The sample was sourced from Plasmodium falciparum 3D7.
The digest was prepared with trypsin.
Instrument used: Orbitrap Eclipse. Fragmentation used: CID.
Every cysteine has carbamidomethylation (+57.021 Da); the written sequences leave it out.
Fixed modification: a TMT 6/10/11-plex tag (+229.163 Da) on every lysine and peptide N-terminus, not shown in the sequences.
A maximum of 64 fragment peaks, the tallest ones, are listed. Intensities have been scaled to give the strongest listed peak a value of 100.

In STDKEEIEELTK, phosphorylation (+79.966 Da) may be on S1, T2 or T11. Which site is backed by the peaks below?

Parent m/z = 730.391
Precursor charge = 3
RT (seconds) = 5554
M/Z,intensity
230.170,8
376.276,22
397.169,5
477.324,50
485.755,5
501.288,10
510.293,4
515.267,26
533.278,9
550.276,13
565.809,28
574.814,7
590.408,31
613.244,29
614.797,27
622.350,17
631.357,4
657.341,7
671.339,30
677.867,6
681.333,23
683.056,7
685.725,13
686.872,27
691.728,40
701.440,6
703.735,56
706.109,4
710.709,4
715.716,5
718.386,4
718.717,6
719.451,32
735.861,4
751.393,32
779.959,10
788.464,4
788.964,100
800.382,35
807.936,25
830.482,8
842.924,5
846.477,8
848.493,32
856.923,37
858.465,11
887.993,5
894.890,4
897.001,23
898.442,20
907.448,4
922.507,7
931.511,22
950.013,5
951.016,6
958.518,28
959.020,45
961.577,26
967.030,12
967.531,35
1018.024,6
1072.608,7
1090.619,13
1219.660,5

The modification must be on S1, not on T2, to fit b1 at 397.169 and y11^2+ at 897.001. Evidence: y2 at 477.324, y9^2+ at 788.964 and b10^2+ at 856.923. Fits S1. Does not fit T11. S1 is the modified position, so the peptide reads S[+79.9663]TDKEEIEELTK.

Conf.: 95%
Fragment annotation:
* 230.17 = tag ion
* 376.28 = y1
* 397.17 = b1
* 477.32 = y2
* 485.76 = b4^2+
* 501.29 = b5-H3PO4^2+
* 515.27 = b3-H3PO4
* 550.28 = b5^2+
* 565.81 = b6-H3PO4^2+
* 590.41 = y3
* 613.24 = b3
* 614.80 = b6^2+
* 622.35 = b7-H3PO4^2+
* 671.34 = b7^2+
* 686.87 = b8-H3PO4^2+
* 701.44 = y4-H2O
* 719.45 = y4
* 735.86 = b8^2+
* 751.39 = b9-H3PO4^2+
* 779.96 = y9-H2O^2+
* 788.96 = y9^2+
* 800.38 = b9^2+
* 807.94 = b10-H3PO4^2+
* 830.48 = y5-H2O
* 846.48 = y10^2+
* 848.49 = y5
* 856.92 = b10^2+
* 858.47 = b11-H3PO4^2+
* 887.99 = y11-H2O^2+
* 897.00 = y11^2+
* 898.44 = b11-H2O^2+
* 907.45 = b11^2+
* 961.58 = y6
* 1072.61 = y7-H2O
* 1090.62 = y7
* 1219.66 = y8